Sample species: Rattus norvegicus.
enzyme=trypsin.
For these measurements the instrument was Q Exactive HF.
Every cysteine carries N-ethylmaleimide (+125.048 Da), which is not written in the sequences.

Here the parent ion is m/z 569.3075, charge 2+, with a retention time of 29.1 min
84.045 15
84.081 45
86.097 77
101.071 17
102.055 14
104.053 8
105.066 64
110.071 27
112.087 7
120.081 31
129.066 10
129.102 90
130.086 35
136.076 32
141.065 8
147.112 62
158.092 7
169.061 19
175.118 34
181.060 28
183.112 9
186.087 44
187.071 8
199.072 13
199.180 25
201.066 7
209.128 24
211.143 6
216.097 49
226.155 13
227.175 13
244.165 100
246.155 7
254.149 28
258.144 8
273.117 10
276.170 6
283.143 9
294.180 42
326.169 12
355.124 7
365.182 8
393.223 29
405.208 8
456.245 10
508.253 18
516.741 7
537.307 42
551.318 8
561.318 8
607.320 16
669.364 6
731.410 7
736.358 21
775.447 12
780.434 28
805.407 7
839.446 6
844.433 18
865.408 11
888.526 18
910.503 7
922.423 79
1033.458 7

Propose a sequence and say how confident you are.
GQLM[+15.9949]RIEFK (0.99)

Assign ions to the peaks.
{"imm E-H2O": 84.045, "imm K-NH3": 84.081, "imm L/I": 86.097, "imm Q": 101.071, "imm E": 102.055, "imm M": 104.053, "imm R-NH3": 112.087, "imm F": 120.081, "y_1-H2O": 129.102, "y_1-NH3": 130.086, "y_1": 147.112, "a_2": 158.092, "b_2-NH3": 169.061, "b_2": 186.087, "y_2-H2O": 276.170, "y_2": 294.180, "y_3-H2O": 405.208, "p-CH4SO²⁺": 537.307, "y_6-CH4SO": 775.447, "b_7-CH4SO": 780.434, "y_6": 839.446, "b_7": 844.433, "y_7-CH4SO": 888.526}
Probably mixed in: SQGEEVDFAR, charge 2, m/z 569.26; its peaks: y_1 175.118, b_2 216.097, y_2 246.155, b_3 273.117, y_3 393.223, y_4 508.253, y_5 607.320, y_6 736.358, y_7 865.408, y_8 922.423